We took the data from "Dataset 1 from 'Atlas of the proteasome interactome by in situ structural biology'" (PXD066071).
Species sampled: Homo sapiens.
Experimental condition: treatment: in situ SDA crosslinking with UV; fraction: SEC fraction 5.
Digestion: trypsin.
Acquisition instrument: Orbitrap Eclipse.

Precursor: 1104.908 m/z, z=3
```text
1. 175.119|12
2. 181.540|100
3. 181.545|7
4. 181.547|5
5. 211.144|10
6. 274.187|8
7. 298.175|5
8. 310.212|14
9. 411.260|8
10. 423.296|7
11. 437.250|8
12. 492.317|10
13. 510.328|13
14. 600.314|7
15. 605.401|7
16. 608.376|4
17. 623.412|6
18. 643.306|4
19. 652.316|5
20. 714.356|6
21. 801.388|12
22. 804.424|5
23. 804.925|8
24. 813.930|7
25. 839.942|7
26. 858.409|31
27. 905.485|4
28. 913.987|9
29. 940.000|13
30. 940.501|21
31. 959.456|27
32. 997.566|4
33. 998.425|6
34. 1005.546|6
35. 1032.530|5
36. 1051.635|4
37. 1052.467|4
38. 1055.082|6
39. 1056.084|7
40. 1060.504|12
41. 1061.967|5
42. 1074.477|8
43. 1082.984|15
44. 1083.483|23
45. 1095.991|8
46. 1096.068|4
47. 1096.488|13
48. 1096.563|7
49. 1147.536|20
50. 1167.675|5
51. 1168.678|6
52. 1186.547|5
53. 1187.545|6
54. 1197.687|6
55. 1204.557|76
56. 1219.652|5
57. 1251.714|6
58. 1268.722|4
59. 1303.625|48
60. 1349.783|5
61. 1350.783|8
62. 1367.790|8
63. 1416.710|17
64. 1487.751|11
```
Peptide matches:
1. SIPLVIGQFLEAVDQNTAIVGSTTGSNYYVR (prob. 0.99)
Molecular formula: C148H234N38O48
Intensity explained: 56%
Cleavages seen: 21 of 30
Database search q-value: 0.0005
Taxon: Homo sapiens
Observed mass: 3311.702 Da
Specificity: one end was not made by the enzyme
Order taken from the database: S1-P3, G7-E11, D14-T17
Fragment annotation: 1204.557: y11, 1303.625: y12, 858.409: y7, 959.456: y8, 1147.536: y10, 1416.710: y13, 310.212: internal-PLV, 510.328: b5, 801.388: y6, 1060.504: y9, 175.119: y1, 1487.751: y14, 492.317: b5-H2O, 211.144: internal-IP, 437.250: y3, 411.260: b4, 1367.790: b13, 1350.783: b13-H2O 13C, 274.187: y2, 423.296: internal-IPLV, 600.314: y4, 605.401: b6-H2O, 623.412: b6, 714.356: y5, 1187.545: y11-H2O 13C, 1197.687: b11, 1349.783: b13-H2O, 298.175: b3, 652.316: y12++, 1186.547: y11-H2O, 1268.722: b12, 643.306: y12-H2O++, 608.376: internal-PLVIGQ